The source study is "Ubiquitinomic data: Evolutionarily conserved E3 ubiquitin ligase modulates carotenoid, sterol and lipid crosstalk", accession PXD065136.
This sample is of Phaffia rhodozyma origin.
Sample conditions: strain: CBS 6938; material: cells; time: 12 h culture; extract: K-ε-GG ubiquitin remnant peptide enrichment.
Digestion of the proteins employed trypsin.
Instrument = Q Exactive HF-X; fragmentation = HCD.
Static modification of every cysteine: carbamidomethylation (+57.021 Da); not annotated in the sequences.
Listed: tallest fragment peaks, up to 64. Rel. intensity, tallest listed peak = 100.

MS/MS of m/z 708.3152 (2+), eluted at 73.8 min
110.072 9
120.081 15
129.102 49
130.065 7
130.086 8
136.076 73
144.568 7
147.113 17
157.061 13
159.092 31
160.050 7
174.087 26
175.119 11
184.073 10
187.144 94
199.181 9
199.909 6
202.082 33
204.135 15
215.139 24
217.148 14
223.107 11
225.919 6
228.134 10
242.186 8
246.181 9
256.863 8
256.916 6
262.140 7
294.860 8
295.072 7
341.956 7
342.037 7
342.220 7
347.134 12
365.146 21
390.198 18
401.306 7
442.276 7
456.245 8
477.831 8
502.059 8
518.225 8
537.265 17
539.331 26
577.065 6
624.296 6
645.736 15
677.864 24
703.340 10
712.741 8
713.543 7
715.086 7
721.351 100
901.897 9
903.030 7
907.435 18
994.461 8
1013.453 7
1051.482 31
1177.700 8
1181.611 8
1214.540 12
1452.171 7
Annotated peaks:
mz,ion
721.351,y7
136.076,imm(Y)
129.102,y1-H2O
202.082,b2
1051.482,y10
159.092,imm(W)
174.087,a2
365.146,b3
907.435,y8
390.198,y4
147.113,y1
537.265,y5
204.135,y2
120.081,imm(F)
1214.540,y11
347.134,b3-H2O
184.073,b2-H2O
703.340,y7-H2O
130.086,y1-NH3
518.225,PSFGE internal
994.461,y9
624.296,y6
Putative peptide: NSYGSWPSFGEGK - 99%
Modified residues: none | Chemical formula: C64H86N16O21 | Theoretical neutral mass: 1414.6153 Da | Precursor mass error: +0.4 ppm | Bond coverage: 10 of 12 | Organism: Phaffia rhodozyma | Order not shown by the fragments: N1-S2, G10-E11